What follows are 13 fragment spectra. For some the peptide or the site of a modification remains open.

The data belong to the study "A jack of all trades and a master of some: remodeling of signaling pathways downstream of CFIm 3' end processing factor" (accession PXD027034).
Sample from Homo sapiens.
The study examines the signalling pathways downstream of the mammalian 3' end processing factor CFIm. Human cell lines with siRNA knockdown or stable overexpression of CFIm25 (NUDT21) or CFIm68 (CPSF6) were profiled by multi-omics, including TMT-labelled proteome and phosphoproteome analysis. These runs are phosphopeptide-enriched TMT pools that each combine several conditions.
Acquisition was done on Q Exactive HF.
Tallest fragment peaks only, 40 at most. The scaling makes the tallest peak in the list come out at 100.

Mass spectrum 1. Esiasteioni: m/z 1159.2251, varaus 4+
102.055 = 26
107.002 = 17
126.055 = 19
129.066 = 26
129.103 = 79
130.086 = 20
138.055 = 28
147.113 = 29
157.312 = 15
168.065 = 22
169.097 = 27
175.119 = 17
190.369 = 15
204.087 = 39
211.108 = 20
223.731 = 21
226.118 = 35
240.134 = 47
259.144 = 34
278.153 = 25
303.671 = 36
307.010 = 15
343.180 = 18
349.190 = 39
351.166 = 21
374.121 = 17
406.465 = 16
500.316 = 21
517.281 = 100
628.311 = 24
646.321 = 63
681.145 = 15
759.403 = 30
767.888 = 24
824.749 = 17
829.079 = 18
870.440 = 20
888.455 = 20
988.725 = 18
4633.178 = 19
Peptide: none found

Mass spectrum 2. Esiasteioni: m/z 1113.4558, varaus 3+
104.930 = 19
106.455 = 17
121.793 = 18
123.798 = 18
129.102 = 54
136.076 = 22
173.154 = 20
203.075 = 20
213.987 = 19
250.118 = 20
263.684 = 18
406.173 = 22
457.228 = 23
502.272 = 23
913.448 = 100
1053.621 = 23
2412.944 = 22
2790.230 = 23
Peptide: no confident match

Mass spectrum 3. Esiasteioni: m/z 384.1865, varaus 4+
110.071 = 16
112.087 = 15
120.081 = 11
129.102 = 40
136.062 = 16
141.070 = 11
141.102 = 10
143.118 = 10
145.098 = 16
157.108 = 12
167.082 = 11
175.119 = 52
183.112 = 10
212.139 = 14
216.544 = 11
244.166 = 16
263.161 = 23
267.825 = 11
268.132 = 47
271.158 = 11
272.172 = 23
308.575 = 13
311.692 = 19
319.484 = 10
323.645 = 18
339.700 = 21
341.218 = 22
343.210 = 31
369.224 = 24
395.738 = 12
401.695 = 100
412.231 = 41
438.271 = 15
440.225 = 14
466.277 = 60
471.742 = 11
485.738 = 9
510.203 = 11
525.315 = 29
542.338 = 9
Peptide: no confident match

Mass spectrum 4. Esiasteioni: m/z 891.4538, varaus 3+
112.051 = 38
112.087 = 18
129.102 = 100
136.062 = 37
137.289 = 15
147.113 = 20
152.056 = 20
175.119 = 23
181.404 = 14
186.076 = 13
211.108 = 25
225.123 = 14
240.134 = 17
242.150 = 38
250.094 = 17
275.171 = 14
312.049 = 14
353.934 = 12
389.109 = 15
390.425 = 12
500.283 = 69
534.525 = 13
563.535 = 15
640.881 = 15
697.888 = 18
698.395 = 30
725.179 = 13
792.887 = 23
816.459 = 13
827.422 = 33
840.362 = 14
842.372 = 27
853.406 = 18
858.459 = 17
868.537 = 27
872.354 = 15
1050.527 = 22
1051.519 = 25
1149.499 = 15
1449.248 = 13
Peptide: unidentified

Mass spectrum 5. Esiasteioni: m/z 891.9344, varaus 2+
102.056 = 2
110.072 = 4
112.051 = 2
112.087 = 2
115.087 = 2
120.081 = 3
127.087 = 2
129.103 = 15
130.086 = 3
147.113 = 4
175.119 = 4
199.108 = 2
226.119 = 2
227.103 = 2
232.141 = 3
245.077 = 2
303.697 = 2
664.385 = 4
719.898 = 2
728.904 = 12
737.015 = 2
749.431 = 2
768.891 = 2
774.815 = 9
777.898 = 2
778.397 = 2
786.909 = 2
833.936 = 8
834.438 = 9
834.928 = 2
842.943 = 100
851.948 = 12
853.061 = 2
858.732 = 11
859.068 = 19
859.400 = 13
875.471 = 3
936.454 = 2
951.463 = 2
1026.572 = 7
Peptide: no confident match

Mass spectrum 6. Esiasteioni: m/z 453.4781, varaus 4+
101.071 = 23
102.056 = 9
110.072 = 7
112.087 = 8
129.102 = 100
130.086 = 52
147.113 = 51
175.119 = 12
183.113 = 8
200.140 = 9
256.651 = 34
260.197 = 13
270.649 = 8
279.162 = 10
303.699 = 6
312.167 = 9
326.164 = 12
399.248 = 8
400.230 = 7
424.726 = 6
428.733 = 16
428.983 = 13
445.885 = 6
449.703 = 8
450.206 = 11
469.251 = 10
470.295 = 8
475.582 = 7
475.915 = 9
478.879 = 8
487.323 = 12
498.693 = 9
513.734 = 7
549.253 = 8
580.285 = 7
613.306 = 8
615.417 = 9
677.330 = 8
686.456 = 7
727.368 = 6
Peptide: no reliable match

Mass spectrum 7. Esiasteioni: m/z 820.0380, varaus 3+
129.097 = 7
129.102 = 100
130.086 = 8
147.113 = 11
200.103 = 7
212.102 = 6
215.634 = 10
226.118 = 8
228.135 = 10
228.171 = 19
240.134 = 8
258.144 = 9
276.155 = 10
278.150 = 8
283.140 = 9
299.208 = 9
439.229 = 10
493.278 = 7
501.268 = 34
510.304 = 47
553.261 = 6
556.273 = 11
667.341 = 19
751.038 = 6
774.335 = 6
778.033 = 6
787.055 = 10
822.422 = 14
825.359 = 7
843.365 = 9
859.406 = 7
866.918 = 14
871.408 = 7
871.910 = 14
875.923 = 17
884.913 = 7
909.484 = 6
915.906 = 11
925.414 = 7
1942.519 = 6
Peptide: unknown

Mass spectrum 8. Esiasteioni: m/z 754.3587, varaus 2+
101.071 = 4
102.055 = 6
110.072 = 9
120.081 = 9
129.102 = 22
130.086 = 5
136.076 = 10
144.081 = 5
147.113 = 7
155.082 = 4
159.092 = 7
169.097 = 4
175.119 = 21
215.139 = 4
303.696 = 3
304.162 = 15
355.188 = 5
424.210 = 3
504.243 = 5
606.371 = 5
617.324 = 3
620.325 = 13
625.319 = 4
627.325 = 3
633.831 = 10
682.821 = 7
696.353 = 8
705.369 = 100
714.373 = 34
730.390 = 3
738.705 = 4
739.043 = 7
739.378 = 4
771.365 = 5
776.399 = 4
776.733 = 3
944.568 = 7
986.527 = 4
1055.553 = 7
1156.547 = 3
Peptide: unidentified

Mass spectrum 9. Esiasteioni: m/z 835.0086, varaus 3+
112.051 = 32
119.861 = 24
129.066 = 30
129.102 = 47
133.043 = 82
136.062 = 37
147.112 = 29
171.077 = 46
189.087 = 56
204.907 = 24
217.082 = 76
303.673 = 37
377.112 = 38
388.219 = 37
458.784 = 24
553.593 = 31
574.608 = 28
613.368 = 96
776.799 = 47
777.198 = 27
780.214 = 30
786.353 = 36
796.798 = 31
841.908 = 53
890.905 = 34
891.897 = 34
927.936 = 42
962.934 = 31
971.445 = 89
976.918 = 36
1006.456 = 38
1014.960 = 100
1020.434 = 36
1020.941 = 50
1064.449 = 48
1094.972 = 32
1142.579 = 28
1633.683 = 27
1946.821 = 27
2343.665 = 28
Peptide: no confident match

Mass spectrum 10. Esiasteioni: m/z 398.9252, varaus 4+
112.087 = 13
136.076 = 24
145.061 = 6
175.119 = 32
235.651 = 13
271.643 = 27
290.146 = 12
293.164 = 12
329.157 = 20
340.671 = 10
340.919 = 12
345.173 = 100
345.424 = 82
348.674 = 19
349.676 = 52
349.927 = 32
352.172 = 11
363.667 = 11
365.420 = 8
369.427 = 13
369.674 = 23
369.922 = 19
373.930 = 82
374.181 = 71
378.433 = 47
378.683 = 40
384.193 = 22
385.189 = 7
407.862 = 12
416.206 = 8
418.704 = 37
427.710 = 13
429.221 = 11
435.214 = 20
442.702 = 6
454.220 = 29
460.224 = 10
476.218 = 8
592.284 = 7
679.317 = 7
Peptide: no confident match

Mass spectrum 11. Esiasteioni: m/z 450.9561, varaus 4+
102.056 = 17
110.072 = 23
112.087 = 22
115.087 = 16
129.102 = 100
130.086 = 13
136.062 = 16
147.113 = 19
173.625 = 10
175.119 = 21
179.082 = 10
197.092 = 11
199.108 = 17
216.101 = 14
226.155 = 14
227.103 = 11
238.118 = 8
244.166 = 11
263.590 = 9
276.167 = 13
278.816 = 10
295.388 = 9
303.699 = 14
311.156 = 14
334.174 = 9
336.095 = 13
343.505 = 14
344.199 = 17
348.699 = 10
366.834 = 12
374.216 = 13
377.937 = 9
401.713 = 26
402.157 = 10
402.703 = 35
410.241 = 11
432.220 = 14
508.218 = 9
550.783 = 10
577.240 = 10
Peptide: unidentified

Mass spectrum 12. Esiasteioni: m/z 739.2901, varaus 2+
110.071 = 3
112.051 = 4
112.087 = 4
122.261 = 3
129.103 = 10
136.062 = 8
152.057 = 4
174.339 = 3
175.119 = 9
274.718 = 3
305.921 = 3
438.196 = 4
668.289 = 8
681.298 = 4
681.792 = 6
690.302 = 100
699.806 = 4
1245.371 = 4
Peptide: not identified

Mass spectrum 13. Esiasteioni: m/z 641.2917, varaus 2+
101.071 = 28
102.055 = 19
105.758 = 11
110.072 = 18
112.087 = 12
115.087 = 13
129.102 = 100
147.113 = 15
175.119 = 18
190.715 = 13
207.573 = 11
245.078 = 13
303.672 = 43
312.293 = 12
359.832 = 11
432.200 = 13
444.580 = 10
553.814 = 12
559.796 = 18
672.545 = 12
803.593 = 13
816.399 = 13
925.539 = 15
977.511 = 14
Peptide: no peptide assigned